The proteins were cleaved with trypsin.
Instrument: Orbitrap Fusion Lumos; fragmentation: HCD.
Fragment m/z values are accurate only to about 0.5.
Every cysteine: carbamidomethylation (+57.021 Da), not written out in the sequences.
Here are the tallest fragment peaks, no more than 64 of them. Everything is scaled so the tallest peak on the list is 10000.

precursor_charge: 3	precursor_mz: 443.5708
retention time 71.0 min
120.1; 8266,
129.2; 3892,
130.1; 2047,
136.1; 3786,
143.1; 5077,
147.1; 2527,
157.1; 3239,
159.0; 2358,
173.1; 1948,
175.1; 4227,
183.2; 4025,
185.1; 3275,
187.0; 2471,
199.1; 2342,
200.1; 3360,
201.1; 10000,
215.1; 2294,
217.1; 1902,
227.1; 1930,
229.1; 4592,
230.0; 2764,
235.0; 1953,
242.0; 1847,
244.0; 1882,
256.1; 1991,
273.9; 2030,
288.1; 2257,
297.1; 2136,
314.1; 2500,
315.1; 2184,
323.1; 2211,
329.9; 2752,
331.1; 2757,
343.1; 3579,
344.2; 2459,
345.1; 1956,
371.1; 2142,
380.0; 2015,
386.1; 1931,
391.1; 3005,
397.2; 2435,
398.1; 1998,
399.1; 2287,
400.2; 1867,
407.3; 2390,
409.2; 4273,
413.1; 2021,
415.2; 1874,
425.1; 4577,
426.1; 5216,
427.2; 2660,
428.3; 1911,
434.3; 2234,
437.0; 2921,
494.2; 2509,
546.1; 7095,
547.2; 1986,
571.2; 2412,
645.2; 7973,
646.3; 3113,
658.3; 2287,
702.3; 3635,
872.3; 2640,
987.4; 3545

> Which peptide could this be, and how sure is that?
* LDIDNIVHSFR, secure, 99%

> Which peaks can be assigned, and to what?
y(1) +R = 175.1; y(3) +SF = 409.2; y(4) +H = 546.1; y(5) +V = 645.2; y(5)++ = 323.1; y(7) +NI = 872.3; y(7)++ = 437.0; y(8) +D = 987.4; y(8)++ = 494.2; b(2) +LD = 229.1; b(5) +IDN = 571.2; b(6)++ +I = 343.1; y(1)-H2O = 157.1; a(2) = 201.1; a(3) or y(5)-H2O++ = 314.1; immonium F = 120.1; y(4) isotope = 547.2; y(5) isotope = 646.3

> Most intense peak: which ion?
You are looking at a(2) at m/z 201.1, which corresponds to the first 2 residues (LD), charge 1+, minus CO.

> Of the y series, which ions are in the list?
y1, y3, y4, y5, y7 and y8.

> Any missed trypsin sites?
Missed sites: 0.